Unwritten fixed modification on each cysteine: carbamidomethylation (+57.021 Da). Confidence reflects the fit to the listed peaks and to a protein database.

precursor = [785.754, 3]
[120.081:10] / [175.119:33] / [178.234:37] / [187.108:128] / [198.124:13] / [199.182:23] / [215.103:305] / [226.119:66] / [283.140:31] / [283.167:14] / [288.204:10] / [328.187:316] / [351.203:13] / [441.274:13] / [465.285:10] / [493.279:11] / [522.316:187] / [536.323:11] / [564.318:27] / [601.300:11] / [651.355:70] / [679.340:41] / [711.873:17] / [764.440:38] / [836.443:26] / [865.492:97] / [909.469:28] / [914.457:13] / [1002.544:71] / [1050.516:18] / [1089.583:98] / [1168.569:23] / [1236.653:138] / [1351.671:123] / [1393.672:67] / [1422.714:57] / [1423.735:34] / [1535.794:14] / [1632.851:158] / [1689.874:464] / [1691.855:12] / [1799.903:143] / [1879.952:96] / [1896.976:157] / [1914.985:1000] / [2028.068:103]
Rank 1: DVILPQGPLADFSHTIEPHLR
Estimated probability: 99%
Lower-ranked matches: n/a
Formula: C107H167N29O31
Calculated monoisotopic mass: 2354.2383 Da
Intensity explained: 90%
Bond coverage: 18 of 20
Protein match: Ribosome assembly factor mrt4 (LOC113496324, A0A7E5VSL1)
Position in protein: 134-154
Measured neutral mass: 2354.240 Da
Residues the ladder does not order: D1-V2, P18-H19
Fragment ions:
175.12  y1
288.20  y2
522.32  y4
651.36  y5
764.44  y6
865.49  y7
1002.54  y8
1089.58  y9
1236.65  y10
1351.67  y11
1422.71  y12
1535.79  y13
1632.85  y14
1689.87  y15
909.47  y16++
1914.99  y17
2028.07  y18
215.10  b2
328.19  b3
441.27  b4
836.44  y15-H2O++
1799.90  y16-H2O
1896.98  y17-H2O
187.11  a2
198.12  internal PQ-CO
226.12  internal PQ
283.14  internal PQG
493.28  internal PQGPL
564.32  internal PQGPLA
120.08  imm(F)

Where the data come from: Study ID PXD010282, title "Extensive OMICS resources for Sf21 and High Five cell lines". The study's record names Spodoptera frugiperda and Trichoplusia ni. The sample: strain: High Five; material: cells; extract: tryptic peptides, high pH reversed-phase prefractionated; method: MaxQuant Andromeda peak list, HCD FTMS. The proteins underwent trypsin digestion. These are deconvoluted peaks, so an ion of higher charge, the precursor included, can appear at its 1+ m/z.